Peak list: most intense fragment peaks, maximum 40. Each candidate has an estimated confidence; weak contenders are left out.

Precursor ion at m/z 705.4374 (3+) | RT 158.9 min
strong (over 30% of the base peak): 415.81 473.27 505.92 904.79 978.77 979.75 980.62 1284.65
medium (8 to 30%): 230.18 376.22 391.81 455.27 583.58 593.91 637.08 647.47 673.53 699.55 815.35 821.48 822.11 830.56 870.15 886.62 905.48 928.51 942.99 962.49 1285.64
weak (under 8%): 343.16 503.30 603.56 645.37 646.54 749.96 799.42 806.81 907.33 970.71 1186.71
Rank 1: [TMT6plex]-IC[Carbamidomethyl]IQAILQDK[TMT6plex]PK[TMT6plex], probability 99%
Calculated mass: 2113.2902 Da | Mass error: +0.1 ppm | Backbone bonds with an ion: 8 of 11 | Protein's organism: Homo sapiens | Neutral mass: 2113.290 Da
Peak identities: [(415.81, "y3(2+)"), (1284.65, "b9"), (473.27, "y2"), (821.48, "b10(2+)"), (886.62, "y11(2+)"), (376.22, "y1"), (455.27, "y2-H2O"), (928.51, "b6"), (815.35, "b5"), (699.55, "p-H2O(3+)"), (1285.64, "b9 13C"), (593.91, "y6(2+)"), (830.56, "y3"), (870.15, "b11(2+)"), (806.81, "y10(2+)"), (749.96, "y9(2+)"), (503.30, "b2"), (1186.71, "y6"), (343.16, "b1")]

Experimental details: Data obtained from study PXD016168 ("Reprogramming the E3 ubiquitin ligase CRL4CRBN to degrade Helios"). The sample is from Homo sapiens. Conditions of this sample: run type: fraction series; strain: Jurkat; material: cells; health: T-cell acute lymphoblastic leukemia cell line; time: 4 hours; tmt channels: vehicle (DMSO) x3, ALV1 1 µM, ALV2 1 µM; fraction: 4. Proteins were digested with trypsin. Mass spectrometer: Orbitrap Fusion Lumos. Fragmentation method: CID. Fragment tolerance: 0.5 m/z.